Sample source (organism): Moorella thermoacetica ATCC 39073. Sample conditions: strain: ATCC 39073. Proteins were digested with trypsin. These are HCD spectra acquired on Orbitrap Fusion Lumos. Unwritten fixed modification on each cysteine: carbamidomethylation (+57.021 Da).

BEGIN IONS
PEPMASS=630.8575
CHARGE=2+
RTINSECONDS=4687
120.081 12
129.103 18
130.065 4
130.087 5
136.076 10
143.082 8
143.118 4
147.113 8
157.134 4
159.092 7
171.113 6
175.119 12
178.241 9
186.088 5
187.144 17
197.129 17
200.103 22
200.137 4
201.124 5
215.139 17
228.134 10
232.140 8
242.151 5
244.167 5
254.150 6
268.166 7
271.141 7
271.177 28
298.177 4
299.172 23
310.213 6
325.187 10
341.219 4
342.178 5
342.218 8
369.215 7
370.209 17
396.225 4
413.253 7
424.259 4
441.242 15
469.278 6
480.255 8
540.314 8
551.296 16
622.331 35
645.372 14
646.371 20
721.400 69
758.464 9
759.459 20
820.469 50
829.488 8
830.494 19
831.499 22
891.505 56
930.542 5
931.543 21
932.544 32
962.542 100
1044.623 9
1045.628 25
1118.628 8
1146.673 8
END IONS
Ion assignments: 175.119 is y1 +R | 480.255 is y4 +SFA | 551.296 is y5 +A | 622.331 is y6 +A | 721.400 is y7 +V | 820.469 is y8 +V | 891.505 is y9 +A | 962.542 is y10 +A | 1118.628 is y12 +GV | 143.082 is b2 +AA | 200.103 is b3 +G | 299.172 is b4 +V | 370.209 is b5 +A | 441.242 is b6 +A | 540.314 is b7 +V | 271.177 is a4 | 413.253 is a6 | 143.118 is int(VA-CO) | 171.113 is int(VA) | 228.134 is int(AGV) | 242.151 is int(VAA) | 341.219 is int(VAAV) | 120.081 is immonium F
Candidate sequences:
#1 AAGVAAVVAASFAR (prob. 0.99)
Calculated mass: 1259.6986 Da
Mass error: +1.4 ppm
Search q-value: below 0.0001
Protein: 3-isopropylmalate dehydratase small subunit (leuD, Q2RG99)
Residues: 76-89
Taxon: Moorella thermoacetica
Neutral mass: 1259.700 Da
Order not shown by the fragments: S11-A13